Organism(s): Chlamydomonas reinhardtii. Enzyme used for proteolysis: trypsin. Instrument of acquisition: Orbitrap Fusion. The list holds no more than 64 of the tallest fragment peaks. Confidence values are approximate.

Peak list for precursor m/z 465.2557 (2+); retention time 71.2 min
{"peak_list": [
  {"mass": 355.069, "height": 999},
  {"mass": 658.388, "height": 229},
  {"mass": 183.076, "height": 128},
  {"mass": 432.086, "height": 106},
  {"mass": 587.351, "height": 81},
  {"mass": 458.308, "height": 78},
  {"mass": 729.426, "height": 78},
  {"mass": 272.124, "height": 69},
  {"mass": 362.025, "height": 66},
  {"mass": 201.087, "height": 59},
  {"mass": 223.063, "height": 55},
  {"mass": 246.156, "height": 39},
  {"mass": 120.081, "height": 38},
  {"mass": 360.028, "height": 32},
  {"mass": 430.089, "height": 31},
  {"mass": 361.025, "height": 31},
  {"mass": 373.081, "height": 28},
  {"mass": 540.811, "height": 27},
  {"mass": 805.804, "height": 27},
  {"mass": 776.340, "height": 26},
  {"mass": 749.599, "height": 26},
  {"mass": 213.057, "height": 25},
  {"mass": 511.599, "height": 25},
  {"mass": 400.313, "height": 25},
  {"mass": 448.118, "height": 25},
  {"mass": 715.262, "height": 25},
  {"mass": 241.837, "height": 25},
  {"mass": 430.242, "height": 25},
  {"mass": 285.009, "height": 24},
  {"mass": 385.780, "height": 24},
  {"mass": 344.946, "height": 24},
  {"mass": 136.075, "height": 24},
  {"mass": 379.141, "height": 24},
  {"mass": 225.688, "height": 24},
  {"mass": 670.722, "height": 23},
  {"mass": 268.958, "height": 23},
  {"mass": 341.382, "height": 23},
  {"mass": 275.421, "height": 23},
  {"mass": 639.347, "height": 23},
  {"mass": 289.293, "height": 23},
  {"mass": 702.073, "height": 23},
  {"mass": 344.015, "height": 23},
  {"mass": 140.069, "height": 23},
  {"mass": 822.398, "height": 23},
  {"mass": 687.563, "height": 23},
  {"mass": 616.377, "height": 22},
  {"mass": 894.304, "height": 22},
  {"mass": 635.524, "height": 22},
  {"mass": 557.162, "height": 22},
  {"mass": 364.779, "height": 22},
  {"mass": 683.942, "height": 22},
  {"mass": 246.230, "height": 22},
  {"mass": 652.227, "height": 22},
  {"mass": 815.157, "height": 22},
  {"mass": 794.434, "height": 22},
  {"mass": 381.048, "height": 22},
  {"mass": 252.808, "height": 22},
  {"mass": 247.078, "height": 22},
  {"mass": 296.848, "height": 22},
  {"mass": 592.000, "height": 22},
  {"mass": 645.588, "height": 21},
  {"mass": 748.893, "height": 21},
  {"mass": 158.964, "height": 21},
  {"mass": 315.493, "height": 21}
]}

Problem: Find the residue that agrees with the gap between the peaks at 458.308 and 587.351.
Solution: Subtraction gives 129.043, which matches the residue mass of glutamate (E) (129.043).

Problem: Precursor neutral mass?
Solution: Using (m/z − 1.00728) × 2, the mass is 928.497 Da.

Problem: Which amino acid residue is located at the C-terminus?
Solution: R = arginine.

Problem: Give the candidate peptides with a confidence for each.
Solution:
1. GVDAEVLAR	98%

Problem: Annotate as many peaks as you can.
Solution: [(658.39, "y6"), (587.35, "y5"), (458.31, "y4"), (272.12, "b3"), (246.16, "y2")]

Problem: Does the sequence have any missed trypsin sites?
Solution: No missed sites.

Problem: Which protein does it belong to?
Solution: Uncharacterized protein (CHLRE_09g401108v5, A0A2K3DF16), residues 468 to 476.

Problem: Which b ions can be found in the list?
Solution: b3.

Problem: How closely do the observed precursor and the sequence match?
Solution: Calculated m/z: 465.2562; error: -1.0 ppm.